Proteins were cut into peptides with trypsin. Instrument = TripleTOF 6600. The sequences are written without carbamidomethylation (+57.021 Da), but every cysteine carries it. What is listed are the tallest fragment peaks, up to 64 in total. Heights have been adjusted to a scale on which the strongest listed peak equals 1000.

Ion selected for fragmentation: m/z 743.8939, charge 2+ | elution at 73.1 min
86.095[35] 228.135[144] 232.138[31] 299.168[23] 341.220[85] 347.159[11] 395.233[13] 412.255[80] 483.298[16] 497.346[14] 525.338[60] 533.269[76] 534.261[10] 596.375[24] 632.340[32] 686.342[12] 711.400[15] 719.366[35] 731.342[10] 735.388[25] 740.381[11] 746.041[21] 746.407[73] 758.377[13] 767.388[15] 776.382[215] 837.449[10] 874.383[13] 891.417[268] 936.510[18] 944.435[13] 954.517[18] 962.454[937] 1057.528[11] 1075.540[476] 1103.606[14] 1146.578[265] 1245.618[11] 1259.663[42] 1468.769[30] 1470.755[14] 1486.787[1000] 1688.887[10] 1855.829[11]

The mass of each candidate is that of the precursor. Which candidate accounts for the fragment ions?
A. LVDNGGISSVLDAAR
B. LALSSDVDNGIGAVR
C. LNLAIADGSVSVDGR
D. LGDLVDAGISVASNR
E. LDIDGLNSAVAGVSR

Answer: C
b and y ions that find a matching peak: 0 for A, 0 for B, 17 for C, 1 for D and 1 for E.

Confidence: 99%
Peak annotations: 232.14 [y2+] | 533.27 [y5+] | 632.34 [y6+] | 719.37 [y7+] | 776.38 [y8+] | 891.42 [y9+] | 962.45 [y10+] | 1075.54 [y11+] | 1146.58 [y12+] | 1259.66 [y13+] | 228.14 [b2+] | 341.22 [b3+] | 412.26 [b4+] | 525.34 [b5+] | 596.38 [b6+] | 711.40 [b7+] | 954.52 [b10+] | 758.38 [y8-H2O+] | 874.38 [y9-NH3+] | 944.44 [y10-H2O+] | 1057.53 [y11-H2O+] | 395.23 [b4-NH3+] | 837.45 [b9-H2O+] | 936.51 [b10-H2O+] | 497.35 [a5+] | 735.39 [precursor-NH3++] | 1486.79 [precursor+] | 86.10 [Imm-L/I]